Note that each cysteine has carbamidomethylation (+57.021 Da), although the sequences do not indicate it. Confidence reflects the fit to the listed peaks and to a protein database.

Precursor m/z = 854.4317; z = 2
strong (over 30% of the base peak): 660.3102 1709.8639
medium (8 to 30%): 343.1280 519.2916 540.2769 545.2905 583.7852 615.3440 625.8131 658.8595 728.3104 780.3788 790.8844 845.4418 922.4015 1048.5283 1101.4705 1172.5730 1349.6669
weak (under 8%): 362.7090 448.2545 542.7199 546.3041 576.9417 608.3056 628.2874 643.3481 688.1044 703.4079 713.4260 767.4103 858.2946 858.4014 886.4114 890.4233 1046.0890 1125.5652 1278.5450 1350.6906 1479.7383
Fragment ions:
y5	519.2916
b5	545.2905
y6-NH3	615.3440
b6	660.3102
y7	703.4079
b8	890.4233
y10	1048.5283
y13	1349.6669
Match: KTESVDVMDALGSSIR (90%)
Modifications: none
Elemental formula: C70H122N20O27S
Backbone bonds with an ion: 6 of 15
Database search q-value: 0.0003
Organism: Caulobacter vibrioides
Measured neutral mass: 1706.849 Da

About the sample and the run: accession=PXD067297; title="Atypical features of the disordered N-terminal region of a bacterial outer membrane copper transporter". Organism: Caulobacter vibrioides NA1000. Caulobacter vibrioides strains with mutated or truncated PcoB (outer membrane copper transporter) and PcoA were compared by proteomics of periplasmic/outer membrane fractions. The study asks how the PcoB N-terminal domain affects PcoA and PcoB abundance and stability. Recorded for this sample: strain: NA1000; medium: PYE. Peptides were generated by digestion with trypsin. The data come from timsTOF Pro.